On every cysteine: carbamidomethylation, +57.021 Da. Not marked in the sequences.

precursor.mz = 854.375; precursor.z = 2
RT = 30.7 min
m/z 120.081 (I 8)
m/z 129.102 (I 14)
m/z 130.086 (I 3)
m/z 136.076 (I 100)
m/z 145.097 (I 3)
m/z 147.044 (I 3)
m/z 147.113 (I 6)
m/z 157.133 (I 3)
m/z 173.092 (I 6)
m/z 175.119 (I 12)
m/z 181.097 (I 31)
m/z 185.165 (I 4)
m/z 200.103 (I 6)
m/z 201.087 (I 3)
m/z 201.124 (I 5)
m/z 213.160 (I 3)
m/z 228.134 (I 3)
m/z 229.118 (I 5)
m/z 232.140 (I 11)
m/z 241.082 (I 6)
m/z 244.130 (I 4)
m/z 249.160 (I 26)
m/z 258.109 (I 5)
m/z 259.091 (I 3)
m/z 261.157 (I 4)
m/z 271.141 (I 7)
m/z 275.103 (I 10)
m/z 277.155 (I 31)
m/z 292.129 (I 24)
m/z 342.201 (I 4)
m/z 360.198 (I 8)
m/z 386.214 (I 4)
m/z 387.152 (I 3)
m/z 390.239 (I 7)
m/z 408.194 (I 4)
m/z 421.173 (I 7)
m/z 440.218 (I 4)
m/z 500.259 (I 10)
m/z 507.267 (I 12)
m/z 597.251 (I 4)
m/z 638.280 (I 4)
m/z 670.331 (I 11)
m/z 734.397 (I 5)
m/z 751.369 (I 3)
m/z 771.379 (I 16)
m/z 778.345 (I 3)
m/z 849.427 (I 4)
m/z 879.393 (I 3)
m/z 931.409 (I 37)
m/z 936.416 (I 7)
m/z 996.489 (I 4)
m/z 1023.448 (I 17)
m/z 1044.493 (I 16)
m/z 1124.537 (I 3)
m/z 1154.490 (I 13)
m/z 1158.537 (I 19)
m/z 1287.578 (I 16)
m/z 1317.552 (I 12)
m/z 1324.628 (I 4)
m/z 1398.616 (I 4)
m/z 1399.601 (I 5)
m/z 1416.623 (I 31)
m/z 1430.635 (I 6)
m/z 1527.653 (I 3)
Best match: YQEENLCTYFQGR
Confidence: near certain
Not ruled out: none in contention
PTMs: only the fixed ones; Formula: C74H106N20O25S; Calculated monoisotopic mass: 1706.7359 Da; Matched intensity: 56%; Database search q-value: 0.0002; Protein's organism: Gallus gallus; Neutral mass: 1706.735 Da; Order not fixed by the main ion series: Y1-Q2
Fragment assignments:
imm. Y 136.076
y7 931.409
y11 1416.623
b2 292.129
y9 1158.537
y10 1287.578
y6 771.379
y8 1044.493
y1 175.119
y4 507.267
y2 232.140
y5 670.331
b2-NH3 275.103
y3 360.198
imm. F 120.081
b3 421.173
EE-H2O internal 241.082
QE internal 258.109
y11-NH3 1399.601
y11-H2O 1398.616
QEE internal 387.152
NL internal 228.134
y12-NH3 1527.653
EE internal 259.091

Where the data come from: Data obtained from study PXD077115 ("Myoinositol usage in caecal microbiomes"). The sample was sourced from Gallus gallus. Sample conditions: material: enrichment culture cell pellet from caecal digesta; treatment: 13C-labelled myo-inositol, 1 mM; dose: 1 mM; time: 8 hour incubation; medium: anaerobic minimal medium, 39 °C. enzyme=trypsin. MS/MS on Q Exactive HF, fragmentation by HCD.